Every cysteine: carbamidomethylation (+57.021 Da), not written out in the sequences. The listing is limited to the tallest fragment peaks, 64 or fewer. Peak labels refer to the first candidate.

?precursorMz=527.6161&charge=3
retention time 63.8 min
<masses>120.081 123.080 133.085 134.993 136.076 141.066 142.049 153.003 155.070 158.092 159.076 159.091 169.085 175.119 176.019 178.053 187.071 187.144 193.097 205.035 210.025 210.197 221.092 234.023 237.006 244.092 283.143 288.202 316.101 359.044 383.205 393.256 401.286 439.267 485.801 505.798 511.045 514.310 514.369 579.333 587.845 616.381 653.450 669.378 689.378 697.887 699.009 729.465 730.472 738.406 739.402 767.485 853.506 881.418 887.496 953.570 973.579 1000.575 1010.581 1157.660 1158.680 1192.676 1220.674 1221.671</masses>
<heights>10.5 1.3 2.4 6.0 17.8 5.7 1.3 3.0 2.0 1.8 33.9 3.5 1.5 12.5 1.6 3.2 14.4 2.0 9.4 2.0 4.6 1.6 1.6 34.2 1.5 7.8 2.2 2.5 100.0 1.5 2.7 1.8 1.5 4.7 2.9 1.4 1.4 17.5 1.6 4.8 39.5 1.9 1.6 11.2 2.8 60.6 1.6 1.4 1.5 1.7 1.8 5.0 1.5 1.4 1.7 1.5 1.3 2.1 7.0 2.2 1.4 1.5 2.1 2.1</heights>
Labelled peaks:
| m/z | ion |
|---|---|
| 175.119 | y1 |
| 288.202 | y2 |
| 401.286 | y3 |
| 514.369 | y4 |
| 485.801 | y7^2 |
| 514.310 | y8^2 |
| 587.845 | y9^2 |
| 669.378 | y10^2 |
| 697.887 | y11^2 |
| 187.071 | b2 |
| 244.092 | b3 |
| 158.092 | y1-17 |
| 653.450 | y5-17 |
| 767.485 | y6-17 |
| 953.570 | y7-17 |
| 1010.581 | y8-17 |
| 505.798 | y8-17^2 |
| 1157.660 | y9-17 |
| 579.333 | y9-17^2 |
| 689.378 | y11-17^2 |
| 159.076 | a2 |
| 193.097 | int. GY-28 |
| 221.092 | int. GY |
| 120.081 | immonium F |
| 136.076 | immonium Y |
| 159.091 | immonium W |
Rank 1: DAGYFGWNRLLLR - 99%
Modified residues: none; Monoisotopic mass: 1579.8259 Da; Precursor mass error: +0.3 ppm; Explained intensity: 57%; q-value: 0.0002; Neutral mass: 1579.826 Da

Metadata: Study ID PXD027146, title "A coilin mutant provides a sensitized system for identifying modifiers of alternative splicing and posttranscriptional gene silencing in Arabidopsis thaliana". The sample originates from Arabidopsis thaliana. Cleaved with trypsin. Mass spectrometer Q Exactive, fragmentation HCD.